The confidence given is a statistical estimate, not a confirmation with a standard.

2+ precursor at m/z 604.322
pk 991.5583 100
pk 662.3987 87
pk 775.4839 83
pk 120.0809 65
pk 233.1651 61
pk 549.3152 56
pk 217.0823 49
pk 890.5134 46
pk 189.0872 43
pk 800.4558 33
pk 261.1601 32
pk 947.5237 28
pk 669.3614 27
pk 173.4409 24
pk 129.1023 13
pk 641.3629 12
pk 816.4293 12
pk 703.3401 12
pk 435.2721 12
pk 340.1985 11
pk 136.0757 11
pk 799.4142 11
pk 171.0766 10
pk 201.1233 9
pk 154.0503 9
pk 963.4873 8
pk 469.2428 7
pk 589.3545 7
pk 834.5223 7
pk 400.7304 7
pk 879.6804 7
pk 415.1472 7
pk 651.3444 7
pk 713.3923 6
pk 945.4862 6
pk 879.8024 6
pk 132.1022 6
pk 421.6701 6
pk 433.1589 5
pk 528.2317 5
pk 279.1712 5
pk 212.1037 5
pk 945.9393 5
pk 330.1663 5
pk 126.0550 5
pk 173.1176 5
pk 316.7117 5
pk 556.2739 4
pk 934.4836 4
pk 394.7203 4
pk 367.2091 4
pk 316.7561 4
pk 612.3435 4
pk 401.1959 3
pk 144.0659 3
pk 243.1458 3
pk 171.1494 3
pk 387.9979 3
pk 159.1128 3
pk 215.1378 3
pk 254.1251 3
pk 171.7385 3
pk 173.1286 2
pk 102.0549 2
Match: SETDLLNRFI - 99%
Share of listed intensity explained: 58%
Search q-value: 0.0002
Observed mass: 1206.629 Da
Order taken from the database: S1-E2
Peak annotations:
| m/z | ion |
|---|---|
| 991.5583 | y8 |
| 662.3987 | y5 |
| 775.4839 | y6 |
| 120.0809 | imm(F) |
| 549.3152 | y4 |
| 217.0823 | b2 |
| 890.5134 | y7 |
| 189.0872 | a2 |
| 261.1601 | y2-H2O |
| 435.2721 | y3 |
| 415.1472 | b4-H2O |
| 132.1022 | y1 |
| 433.1589 | b4 |
| 528.2317 | b5-H2O |
| 279.1712 | y2 |
| 330.1663 | TDL internal |
| 102.0549 | imm(E) |

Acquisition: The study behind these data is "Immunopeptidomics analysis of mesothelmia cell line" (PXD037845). Taxonomy: Homo sapiens. The experiment did not involve protease digestion of the sample. Run on Orbitrap Fusion.